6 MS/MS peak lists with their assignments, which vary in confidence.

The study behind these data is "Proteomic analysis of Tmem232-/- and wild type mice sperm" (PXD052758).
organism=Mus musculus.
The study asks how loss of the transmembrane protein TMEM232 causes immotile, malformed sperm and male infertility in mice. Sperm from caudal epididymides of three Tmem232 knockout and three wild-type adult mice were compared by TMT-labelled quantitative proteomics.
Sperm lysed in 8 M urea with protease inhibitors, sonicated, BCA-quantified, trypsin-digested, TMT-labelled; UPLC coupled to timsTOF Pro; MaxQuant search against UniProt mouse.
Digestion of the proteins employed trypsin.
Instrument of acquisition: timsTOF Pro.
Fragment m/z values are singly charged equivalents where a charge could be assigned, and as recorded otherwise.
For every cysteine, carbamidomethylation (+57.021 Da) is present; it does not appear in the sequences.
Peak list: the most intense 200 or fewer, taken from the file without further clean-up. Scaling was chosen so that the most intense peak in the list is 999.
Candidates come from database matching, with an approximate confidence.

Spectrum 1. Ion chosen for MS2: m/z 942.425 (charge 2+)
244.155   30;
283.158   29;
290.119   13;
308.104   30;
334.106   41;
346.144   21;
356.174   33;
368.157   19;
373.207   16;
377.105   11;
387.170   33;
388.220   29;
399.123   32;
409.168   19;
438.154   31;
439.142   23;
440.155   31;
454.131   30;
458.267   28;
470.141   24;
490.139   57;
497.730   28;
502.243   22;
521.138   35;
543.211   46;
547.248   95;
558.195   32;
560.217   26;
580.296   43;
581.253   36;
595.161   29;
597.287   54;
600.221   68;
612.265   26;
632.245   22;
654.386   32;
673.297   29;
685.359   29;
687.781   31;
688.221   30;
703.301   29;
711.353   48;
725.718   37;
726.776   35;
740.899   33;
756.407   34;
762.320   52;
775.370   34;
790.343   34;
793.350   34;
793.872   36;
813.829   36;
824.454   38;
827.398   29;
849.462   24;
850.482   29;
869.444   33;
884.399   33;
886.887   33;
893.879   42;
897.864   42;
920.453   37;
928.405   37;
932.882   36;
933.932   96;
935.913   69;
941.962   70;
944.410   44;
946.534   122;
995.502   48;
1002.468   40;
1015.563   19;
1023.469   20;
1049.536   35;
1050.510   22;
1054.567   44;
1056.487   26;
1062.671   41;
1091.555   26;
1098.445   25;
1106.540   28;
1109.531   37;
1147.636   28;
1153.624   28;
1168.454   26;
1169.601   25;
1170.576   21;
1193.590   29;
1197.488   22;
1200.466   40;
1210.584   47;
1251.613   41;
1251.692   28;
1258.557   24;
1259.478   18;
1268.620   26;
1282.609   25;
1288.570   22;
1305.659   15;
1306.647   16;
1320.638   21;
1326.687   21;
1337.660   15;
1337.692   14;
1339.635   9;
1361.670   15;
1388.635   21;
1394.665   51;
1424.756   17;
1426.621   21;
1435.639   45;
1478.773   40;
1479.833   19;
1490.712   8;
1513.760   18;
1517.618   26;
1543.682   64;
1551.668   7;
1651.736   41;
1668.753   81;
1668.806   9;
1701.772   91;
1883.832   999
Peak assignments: -
Proposed peptides: not identified

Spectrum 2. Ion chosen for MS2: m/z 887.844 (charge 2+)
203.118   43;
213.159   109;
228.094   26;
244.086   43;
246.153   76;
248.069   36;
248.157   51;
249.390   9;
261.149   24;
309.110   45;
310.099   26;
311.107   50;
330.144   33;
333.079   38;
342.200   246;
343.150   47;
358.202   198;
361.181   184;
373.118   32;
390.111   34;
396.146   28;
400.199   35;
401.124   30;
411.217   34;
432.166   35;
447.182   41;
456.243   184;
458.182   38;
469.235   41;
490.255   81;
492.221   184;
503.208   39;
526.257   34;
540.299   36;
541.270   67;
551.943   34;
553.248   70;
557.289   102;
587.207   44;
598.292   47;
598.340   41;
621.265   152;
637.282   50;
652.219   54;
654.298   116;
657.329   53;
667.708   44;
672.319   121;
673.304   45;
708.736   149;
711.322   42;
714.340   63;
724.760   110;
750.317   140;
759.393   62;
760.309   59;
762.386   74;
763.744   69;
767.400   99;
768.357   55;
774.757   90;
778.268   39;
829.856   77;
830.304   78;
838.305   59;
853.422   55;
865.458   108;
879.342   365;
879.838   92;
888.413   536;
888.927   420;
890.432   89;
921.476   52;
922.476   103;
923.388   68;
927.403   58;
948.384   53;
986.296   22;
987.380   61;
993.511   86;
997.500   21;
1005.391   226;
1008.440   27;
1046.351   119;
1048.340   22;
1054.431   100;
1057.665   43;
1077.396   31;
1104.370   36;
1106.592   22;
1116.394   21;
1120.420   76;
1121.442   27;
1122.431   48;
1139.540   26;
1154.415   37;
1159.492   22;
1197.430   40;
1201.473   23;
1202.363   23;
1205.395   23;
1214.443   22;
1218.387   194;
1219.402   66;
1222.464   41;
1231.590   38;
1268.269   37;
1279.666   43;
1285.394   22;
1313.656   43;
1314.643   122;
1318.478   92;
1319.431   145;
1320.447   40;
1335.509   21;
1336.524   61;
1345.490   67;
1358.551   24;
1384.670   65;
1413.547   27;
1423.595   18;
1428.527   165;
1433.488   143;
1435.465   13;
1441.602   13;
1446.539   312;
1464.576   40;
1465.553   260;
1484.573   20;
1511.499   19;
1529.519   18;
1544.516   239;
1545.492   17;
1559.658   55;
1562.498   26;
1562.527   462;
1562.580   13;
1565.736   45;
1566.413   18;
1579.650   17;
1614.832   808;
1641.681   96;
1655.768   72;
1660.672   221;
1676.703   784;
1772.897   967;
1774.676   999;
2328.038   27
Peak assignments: -
Proposed peptides: no reliable match

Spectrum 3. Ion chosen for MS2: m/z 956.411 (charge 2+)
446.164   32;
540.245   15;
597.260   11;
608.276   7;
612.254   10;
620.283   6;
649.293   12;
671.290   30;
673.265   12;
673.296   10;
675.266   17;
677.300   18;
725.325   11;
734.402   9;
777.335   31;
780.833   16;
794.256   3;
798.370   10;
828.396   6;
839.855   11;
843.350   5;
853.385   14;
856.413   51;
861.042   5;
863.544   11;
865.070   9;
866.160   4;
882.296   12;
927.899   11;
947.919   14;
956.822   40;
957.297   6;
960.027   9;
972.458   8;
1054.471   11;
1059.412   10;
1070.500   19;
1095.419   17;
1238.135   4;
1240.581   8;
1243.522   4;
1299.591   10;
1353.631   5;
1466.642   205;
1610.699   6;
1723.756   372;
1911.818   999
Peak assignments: -
Proposed peptides: not identified

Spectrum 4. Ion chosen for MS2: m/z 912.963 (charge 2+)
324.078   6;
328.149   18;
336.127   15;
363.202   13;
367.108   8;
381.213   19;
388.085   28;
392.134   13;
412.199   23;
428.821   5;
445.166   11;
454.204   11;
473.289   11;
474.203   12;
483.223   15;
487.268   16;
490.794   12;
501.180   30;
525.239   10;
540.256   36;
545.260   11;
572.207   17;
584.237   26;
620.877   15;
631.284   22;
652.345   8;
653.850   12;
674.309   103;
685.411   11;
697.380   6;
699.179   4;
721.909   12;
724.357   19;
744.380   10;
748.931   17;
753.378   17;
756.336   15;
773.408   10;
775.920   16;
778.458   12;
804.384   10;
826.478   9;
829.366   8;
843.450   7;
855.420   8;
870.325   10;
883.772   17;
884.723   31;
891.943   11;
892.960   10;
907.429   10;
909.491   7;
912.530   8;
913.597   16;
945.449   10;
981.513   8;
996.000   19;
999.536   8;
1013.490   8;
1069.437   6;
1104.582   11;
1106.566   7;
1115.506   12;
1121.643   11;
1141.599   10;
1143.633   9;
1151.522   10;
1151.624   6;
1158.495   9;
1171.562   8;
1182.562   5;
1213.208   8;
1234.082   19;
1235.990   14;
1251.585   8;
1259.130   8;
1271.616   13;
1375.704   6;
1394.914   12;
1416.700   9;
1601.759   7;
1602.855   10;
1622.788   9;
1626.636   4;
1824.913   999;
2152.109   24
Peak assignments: 981.513 (y(8)) | 1151.624 (y(10) +VA) | 1416.700 (y(12) +HQ) | 674.309 (b(5)) | 1824.913 (parent)
Proposed peptides:
#1 HRDHQVAALSERYDK, 0.60

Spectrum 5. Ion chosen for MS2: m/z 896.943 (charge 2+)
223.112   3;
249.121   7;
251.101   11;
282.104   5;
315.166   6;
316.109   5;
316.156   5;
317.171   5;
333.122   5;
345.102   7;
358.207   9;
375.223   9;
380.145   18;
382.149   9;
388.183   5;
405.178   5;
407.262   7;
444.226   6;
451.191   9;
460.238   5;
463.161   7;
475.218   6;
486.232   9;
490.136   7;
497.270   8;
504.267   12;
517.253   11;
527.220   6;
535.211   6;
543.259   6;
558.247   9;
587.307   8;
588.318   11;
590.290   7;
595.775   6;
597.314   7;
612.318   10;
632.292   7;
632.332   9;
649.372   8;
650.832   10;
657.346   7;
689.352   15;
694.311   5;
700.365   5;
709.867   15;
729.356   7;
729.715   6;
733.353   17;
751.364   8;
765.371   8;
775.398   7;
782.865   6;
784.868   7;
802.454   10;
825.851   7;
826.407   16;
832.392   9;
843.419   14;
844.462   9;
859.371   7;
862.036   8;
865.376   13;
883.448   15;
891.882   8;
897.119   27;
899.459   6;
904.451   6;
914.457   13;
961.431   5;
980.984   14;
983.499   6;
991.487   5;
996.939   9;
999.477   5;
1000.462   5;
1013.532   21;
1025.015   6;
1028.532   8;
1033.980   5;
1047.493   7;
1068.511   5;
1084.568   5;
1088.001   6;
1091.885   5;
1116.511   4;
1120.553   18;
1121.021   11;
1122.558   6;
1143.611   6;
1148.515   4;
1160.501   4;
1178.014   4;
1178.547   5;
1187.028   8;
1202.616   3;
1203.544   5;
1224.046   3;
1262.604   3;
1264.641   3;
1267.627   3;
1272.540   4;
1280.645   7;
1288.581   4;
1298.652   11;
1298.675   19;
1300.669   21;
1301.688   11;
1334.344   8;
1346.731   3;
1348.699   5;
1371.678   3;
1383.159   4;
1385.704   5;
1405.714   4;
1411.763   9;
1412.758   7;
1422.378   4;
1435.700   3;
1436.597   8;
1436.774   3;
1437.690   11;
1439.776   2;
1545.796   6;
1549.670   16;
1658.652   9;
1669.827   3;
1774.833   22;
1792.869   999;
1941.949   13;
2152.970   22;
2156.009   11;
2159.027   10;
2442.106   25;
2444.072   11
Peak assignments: 657.346 (y(6)) | 1028.532 (y(10)) | 1411.763 (y(13) +QVR) | 251.101 (b(2) +YS) | 382.149 (b(3) +M) | 765.371 (b(6) +QVR) | 223.112 (a(2)) | 1412.758 (y(13) isotope)
Proposed peptides:
#1 YSMQVRNGISPTNPTK, 0.25
#2 SGTTWISEVVYM(ox)IYK, 0.10
Different peptides fit this precursor.

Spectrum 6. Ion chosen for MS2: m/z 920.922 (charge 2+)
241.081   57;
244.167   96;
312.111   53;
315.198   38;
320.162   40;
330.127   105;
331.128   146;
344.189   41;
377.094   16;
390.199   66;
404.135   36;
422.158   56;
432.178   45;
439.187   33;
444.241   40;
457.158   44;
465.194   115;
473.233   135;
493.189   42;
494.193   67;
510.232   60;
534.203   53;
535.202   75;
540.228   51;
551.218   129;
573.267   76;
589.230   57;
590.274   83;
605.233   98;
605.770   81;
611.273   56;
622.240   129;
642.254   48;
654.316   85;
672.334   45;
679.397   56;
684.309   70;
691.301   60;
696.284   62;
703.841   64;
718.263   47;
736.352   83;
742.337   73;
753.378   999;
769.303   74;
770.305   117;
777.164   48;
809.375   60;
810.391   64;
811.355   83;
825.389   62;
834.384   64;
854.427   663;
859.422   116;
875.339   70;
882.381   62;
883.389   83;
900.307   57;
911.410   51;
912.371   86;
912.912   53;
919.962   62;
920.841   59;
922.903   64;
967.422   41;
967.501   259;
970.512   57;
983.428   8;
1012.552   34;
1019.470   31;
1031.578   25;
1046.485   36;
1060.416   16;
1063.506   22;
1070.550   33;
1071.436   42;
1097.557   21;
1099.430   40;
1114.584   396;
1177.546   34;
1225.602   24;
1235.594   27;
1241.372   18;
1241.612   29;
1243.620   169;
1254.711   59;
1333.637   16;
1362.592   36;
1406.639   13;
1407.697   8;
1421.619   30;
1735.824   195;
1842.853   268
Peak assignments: -
Proposed peptides: no confident match